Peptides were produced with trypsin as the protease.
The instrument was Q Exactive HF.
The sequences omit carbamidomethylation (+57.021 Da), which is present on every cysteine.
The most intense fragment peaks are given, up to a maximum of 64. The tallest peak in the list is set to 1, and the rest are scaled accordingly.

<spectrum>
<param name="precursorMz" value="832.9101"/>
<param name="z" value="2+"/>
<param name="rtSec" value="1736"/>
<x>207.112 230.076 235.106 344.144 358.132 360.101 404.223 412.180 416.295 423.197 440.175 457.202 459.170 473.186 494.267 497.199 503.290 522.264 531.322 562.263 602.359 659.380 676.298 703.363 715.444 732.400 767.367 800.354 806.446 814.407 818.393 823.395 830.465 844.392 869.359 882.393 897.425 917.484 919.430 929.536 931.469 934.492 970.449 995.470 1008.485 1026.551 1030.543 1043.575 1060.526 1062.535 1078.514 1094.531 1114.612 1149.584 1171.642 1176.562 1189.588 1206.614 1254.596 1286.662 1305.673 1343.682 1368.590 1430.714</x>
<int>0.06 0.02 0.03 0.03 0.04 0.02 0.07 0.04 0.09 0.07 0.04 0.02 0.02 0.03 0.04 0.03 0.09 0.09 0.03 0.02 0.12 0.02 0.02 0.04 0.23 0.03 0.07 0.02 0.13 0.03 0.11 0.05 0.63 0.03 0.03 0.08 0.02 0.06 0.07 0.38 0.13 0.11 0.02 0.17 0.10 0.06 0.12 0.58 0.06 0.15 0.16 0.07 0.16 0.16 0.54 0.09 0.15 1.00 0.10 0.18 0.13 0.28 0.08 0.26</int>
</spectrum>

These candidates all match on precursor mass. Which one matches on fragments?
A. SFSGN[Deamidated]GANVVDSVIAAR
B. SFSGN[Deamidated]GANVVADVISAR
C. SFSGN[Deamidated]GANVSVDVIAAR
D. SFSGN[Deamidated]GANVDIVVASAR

D, peptide SFSGN[Deamidated]GANVDIVVASAR.

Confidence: almost certain, 99%
Peak labels: 404.223 y4; 503.290 y5; 602.359 y6; 715.444 y7; 830.465 y8; 929.536 y9; 1043.575 y10; 1114.612 y11; 1171.642 y12; 1286.662 y13; 1343.682 y14; 1430.714 y15; 235.106 b2; 1026.551 y10-17; 207.112 a2; 230.076 int GN[Deamidated]G; 358.132 int N[Deamidated]GAN